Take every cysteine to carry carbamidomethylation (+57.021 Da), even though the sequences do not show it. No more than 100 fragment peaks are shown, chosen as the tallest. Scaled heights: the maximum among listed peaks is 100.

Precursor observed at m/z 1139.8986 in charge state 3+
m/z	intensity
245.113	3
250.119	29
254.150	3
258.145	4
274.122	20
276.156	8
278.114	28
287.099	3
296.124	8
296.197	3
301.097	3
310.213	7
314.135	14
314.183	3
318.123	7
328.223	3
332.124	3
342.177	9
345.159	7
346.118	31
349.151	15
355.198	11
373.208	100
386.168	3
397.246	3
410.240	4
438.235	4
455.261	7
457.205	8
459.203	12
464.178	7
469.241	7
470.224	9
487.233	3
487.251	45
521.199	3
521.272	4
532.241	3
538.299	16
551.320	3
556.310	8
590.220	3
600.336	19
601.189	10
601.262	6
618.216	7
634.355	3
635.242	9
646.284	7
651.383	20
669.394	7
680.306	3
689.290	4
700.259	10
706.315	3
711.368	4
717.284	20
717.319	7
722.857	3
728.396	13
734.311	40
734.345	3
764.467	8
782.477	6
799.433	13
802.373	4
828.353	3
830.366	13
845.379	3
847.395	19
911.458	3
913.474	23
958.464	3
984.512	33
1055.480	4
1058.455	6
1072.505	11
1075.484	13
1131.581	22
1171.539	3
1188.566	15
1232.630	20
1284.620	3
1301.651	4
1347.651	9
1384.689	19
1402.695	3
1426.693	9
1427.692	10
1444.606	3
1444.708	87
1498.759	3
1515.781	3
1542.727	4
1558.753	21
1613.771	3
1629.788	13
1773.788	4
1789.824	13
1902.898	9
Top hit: NYADGNVIGGNILTIICANPDTFANAQLNPEK (confidence 0.99)
Modifications: only the fixed ones
Calculated monoisotopic mass: 3416.6671 Da
Explained intensity: 81%
Bonds covered: 27 of 31
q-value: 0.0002
Precursor neutral mass: 3416.674 Da
Order taken from the database: N1-Y2, G9-N11, E31-K32
Marked peaks: 250.12: a_2, 258.15: y_2-H2O, 274.12: int(IC), 276.16: y_2, 278.11: b_2, 287.10: int(DGN), 296.12: int(PDT-H2O), 310.21: int(ILT-H2O), 314.14: int(PDT), 328.22: int(ILT), 332.12: b_3-NH3, 342.18: int(IGGN), 345.16: int(ICA), 346.12: int(CAN), 349.15: b_3, 355.20: y_3-H2O, 373.21: y_3, 386.17: int(DGNV), 459.20: int(ICAN), 464.18: b_4, 469.24: y_4-H2O, 470.22: y_4-NH3, 487.25: y_4, 521.20: b_5, 532.24: int(PDTFA), 600.34: y_5, 618.22: b_6-NH3, 635.24: b_6, 646.28: int(PDTFAN), 706.32: a_7, 711.37: y_6-NH3, 717.28: b_7-NH3, 722.86: y_13++, 728.40: y_6, 734.31: b_7, 799.43: y_7, 830.37: b_8-NH3, 847.40: b_8, 913.47: y_8, 984.51: y_9, 1058.46: b_11-NH3, 1075.48: b_11, 1131.58: y_10, 1171.54: b_12-NH3, 1188.57: b_12, 1232.63: y_11, 1284.62: b_13-NH3, 1301.65: b_13, 1347.65: y_12, 1384.69: b_14-H2O, 1402.70: b_14, 1426.69: y_13-H2O, 1427.69: y_13-NH3, 1444.71: y_13, 1498.76: b_15-NH3, 1515.78: b_15, 1558.75: y_14, 1629.79: y_15, 1789.82: y_16, 1902.90: y_17

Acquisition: Digestion of the proteins employed trypsin. The peptides were measured on Q Exactive.